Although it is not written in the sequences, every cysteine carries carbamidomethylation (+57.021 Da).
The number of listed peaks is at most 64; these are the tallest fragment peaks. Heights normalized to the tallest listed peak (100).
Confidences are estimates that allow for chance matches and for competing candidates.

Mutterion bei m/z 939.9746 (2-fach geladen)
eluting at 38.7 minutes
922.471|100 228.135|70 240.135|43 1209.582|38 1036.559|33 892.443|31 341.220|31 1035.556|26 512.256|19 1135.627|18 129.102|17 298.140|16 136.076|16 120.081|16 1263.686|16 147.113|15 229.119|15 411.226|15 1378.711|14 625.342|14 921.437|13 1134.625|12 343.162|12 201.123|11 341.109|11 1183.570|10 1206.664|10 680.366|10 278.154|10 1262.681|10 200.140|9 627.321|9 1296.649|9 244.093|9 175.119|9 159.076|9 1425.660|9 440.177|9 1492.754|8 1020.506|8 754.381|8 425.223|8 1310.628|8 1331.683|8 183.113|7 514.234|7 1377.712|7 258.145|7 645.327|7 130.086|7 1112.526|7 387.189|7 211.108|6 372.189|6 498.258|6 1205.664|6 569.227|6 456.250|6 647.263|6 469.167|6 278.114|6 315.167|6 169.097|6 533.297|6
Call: INLLDTPGYPDFTGEVK 99%
Molecular formula: C86H131N19O28 | Theoretical neutral mass: 1877.9411 Da | Precursor mass error: -3.4 ppm | Measured neutral mass: 1877.935 Da | Order not fixed by the main ion series: I1-N2, G8-Y9, P10-D11, T13-V16
Marked peaks: 120.081 (imm. F), 129.102 (y1-H2O), 130.086 (y1-NH3), 136.076 (imm. Y), 147.113 (y1), 200.140 (a2), 211.108 (b2-NH3), 228.135 (b2), 341.220 (b3), 387.189 (int(TGEV)), 456.250 (int(NLLD)), 533.297 (y5), 680.366 (y6), 892.443 (y8), 1112.526 (y10), 1209.582 (y11), 1310.628 (y12), 1425.660 (y13)

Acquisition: Cleavage enzyme: trypsin. Which instrument and fragmentation? Q Exactive HF and HCD.